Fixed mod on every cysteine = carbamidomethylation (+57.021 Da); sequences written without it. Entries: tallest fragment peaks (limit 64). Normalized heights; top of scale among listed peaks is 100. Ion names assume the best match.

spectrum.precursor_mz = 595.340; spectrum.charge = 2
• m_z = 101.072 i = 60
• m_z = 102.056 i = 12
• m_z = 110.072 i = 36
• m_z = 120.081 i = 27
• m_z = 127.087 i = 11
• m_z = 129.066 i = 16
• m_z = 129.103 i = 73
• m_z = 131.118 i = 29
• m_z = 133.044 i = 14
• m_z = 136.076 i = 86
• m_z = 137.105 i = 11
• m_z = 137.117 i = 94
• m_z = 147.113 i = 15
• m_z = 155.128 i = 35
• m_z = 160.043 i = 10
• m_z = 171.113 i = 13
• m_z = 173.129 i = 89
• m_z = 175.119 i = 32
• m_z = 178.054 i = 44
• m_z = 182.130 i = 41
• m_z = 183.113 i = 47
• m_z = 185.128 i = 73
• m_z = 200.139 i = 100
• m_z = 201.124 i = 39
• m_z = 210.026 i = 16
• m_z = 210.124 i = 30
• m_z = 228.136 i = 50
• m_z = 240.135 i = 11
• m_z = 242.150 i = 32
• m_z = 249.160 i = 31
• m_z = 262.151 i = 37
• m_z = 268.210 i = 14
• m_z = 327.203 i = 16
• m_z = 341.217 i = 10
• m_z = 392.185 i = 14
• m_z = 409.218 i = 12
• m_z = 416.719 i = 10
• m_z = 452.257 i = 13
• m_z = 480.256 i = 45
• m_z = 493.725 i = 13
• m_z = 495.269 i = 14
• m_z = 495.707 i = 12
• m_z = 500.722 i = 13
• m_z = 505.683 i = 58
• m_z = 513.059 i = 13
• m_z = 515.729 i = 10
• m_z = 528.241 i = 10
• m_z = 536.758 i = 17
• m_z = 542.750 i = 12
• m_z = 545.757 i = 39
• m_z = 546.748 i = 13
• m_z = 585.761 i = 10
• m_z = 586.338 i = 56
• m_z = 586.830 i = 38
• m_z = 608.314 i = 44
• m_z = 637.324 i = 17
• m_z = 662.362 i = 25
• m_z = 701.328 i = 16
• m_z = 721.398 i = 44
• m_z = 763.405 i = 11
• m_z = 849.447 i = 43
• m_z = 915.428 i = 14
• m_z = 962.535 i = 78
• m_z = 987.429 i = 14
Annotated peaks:
* 185.128 = y1 +R[Label:13C(6)15N(4)]
* 409.218 = y3 +SH
* 480.256 = y4 +A
* 608.314 = y5 +Q
* 721.398 = y6 +L
* 849.447 = y7 +Q
* 962.535 = y8 +L
* 228.136 = b2 +QV
* 341.217 = b3 +L
* 416.719 = y7-NH3++
* 210.124 = b2-H2O
* 452.257 = b4-NH3
* 101.072 = a1
* 200.139 = a2
* 586.338 = parent-H2O++
* 586.830 = parent-NH3++
* 110.072 = imm(H)
Putative peptide: QVLQLQASHR[Label:13C(6)15N(4)]
Reliability: 0.99
Modified residues: a heavy SILAC label on R10; Calculated mass: 1188.6603 Da; Share of listed intensity explained: 37%; Backbone bonds with an ion: 7 of 9; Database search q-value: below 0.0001

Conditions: Recorded for this sample: organism: Homo sapiens; hepatitis C virus; strain: Huh7.5; material: cell lysate streptavidin pull-down; extract: biotinylated proteins, streptavidin enrichment, in-gel trypsin digest. Digestion: trypsin. Which instrument and fragmentation? Q Exactive and HCD.